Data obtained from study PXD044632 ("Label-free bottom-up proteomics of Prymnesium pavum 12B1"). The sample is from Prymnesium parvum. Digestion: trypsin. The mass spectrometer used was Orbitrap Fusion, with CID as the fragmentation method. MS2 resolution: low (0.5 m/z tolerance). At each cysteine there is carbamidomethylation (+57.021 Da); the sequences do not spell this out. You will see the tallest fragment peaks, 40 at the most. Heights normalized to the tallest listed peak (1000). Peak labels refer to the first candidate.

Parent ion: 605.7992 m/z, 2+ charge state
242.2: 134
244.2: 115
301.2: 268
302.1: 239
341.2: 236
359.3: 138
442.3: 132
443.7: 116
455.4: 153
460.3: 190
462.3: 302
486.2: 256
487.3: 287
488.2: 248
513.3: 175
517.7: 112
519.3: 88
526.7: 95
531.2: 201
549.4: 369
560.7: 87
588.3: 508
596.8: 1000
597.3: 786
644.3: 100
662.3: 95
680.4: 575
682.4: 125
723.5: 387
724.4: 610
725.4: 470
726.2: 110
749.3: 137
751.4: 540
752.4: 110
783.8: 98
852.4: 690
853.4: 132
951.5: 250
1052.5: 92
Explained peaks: precursor-H2O(2+) 596.8 | y8 852.4 | y6 680.4 | y7 751.4 | y5 549.4 | y4 462.3 | y9 951.5 | b4-H2O 341.2 | b5 460.3 | b6-H2O 513.3 | b4 359.3 | b8 749.3 | b3-H2O 242.2 | b5-H2O 442.3 | y8 iso1 853.4 | y7 iso1 752.4 | b7-H2O 644.3 | b7 662.3 | y10(2+) 526.7 | y10 1052.5
Peptide: SATVTAMSDTVK 99%
PTMs: none
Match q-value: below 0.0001
Protein: cGMP-dependent protein kinase (AB1Y20_008845, A0AB34IRN6)